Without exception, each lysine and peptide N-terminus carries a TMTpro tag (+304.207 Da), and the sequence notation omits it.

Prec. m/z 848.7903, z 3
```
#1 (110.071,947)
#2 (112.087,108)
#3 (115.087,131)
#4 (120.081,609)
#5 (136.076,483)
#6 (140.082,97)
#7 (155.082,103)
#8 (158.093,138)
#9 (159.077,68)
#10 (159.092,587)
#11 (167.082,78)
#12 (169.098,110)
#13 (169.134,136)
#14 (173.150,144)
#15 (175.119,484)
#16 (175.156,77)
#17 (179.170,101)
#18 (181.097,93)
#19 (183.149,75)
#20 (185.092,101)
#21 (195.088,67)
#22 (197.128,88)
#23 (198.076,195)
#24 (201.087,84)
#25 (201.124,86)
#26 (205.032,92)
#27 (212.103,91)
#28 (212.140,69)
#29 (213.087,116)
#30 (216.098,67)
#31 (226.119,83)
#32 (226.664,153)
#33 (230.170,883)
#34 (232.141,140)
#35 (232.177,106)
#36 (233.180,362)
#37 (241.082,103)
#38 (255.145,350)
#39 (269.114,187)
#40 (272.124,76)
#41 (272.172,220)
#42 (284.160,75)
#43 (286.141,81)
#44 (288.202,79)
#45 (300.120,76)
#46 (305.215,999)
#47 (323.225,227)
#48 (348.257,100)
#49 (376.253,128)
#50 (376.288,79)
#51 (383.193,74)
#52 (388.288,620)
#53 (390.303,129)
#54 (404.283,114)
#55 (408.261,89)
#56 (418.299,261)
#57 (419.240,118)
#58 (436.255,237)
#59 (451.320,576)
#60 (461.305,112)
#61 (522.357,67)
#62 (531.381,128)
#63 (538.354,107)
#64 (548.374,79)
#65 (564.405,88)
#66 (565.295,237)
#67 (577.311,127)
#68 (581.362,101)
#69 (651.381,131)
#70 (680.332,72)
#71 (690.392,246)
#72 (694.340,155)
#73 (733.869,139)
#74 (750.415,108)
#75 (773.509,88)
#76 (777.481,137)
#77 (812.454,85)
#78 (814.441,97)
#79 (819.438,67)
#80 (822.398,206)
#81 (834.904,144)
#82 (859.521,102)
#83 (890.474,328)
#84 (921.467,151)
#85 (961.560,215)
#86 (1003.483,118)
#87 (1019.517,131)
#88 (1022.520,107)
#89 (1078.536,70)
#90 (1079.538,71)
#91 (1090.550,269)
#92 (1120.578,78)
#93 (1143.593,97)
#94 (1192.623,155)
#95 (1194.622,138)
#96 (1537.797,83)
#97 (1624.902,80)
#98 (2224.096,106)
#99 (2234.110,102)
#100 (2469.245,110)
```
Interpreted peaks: imm. R-NH3 = 112.087, imm. F = 120.081, y1-NH3 = 158.093, y1 = 175.119, y2-NH3 = 255.145, internal-AEA = 272.124, y2 = 272.172, cleaved tag = 305.215, a1 = 408.261, y3 = 419.240, b1 = 436.255, b2 = 565.295, y5 = 577.311, y6 = 690.392, b3 = 694.340, y12++ = 812.454, y7 = 819.438, b4 = 822.398, y8 = 890.474, b5 = 921.467, y9 = 1019.517, b6 = 1022.520, y10 = 1090.550
Ranked matches: {"MEEQVTKAEAELGTFPR": "confident, 99%"}
Modified residues: only the fixed ones
Molecular formula: C99[13C]14H184N24[15N]4O35S
Cleavages seen: 15 of 16
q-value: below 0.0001
Protein match: Biogenesis of lysosome-related organelles complex 1 subunit 4 (BLOC1S4, Q9NUP1)
Protein positions: 152-168
Species: Homo sapiens
Residues the ladder does not order: G13-T14

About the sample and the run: Sample species: Homo sapiens. Sample details: strain: LNCaP; material: nuclear lysate. For digestion, trypsin was used. The mass spectrometer used was Orbitrap Exploris 480, with HCD as the fragmentation method.